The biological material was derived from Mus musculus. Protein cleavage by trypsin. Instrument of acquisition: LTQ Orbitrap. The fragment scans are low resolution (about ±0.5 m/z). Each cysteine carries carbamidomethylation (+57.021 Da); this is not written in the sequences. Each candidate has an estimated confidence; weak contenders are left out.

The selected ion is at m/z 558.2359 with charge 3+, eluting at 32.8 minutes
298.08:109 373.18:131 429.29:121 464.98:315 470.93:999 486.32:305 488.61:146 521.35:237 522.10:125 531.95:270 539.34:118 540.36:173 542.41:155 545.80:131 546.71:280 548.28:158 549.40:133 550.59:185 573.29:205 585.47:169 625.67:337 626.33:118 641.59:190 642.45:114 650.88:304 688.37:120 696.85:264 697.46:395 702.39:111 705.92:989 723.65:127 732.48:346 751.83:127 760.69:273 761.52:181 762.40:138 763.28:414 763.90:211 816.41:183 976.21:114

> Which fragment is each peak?
y_3 = 373.18 | y_4 = 486.32 | y_5 = 573.29 | y_6 = 702.39 | y_7 = 816.41 | y_10 2+ = 625.67 | y_11 2+ = 705.92 | y_11 3+ = 470.93 | y_12 2+ = 763.28 | b_6 2+ = 429.29 | b_8 2+ = 550.59 | b_10 2+ = 650.88 | b_11 2+ = 732.48 | b_12 2+ = 760.69 | y_9-H2O 2+ = 548.28 | b_12-H2O 2+ = 751.83 | y_8 2+ or b_11 3+ = 488.61

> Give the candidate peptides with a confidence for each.
FDCHHCNESLYGK(+6.02)
Posterior probability: 0.99